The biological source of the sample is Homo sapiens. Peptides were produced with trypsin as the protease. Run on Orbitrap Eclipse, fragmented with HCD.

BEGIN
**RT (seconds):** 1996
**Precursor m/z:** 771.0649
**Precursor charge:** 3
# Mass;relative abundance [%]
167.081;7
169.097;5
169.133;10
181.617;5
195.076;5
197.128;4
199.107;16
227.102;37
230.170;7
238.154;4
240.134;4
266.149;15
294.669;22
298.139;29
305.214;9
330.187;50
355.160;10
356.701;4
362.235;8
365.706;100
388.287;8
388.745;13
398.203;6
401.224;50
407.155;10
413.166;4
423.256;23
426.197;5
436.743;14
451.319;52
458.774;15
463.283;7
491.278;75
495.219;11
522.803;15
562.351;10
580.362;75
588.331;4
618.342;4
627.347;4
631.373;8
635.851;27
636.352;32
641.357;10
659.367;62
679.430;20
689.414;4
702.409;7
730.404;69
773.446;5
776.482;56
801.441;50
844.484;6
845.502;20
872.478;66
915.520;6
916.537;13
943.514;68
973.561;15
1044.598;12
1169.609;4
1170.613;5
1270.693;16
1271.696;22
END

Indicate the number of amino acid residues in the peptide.
It contains 18 residues.

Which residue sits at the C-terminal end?
Lysine, i.e. K.

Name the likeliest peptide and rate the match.
* (+304.21)-GEPAAAAAPEAGAS(+79.97)PVEK(+304.21) (99%)

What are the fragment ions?
451.319 y1; 580.362 y2; 679.430 y3; 776.482 y4; 388.745 y4++; 362.235 b1; 491.278 b2; 588.331 b3; 659.367 b4; 730.404 b5; 801.441 b6; 872.478 b7; 943.514 b8; 1169.609 b10; 562.351 y2-H2O; 845.502 y5-H3PO4; 423.256 y5-H3PO4++; 916.537 y6-H3PO4; 458.774 y6-H3PO4++; 973.561 y7-H3PO4; 1044.598 y8-H3PO4; 522.803 y8-H3PO4++; 1270.693 y10-H3PO4; 635.851 y10-H3PO4++; 641.357 b4-H2O; 463.283 a2; 631.373 a4; 702.409 a5; 773.446 a6; 844.484 a7; 915.520 a8; 169.097 internal PA; 169.133 internal PV-CO; 197.128 internal PV; 199.107 internal EP-CO; 227.102 internal EP; 240.134 internal PAA; 298.139 internal EPA; 355.160 internal PEAG; 426.197 internal PEAGA; 305.214 intact tag; 636.352 y10-H3PO4++ 13C; 1170.613 b10 13C; 1271.696 y10-H3PO4 13C

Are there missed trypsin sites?
No, none.

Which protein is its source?
Myristoylated alanine-rich C-kinase substrate (MARCKS, P29966), residues 88 to 105.

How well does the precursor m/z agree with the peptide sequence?
m/z (calc) = 771.0657; error = -1.1 ppm.

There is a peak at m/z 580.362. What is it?
The peak at m/z 580.362 is the ion y2, which here means the last 2 residues (EK), charge 1+.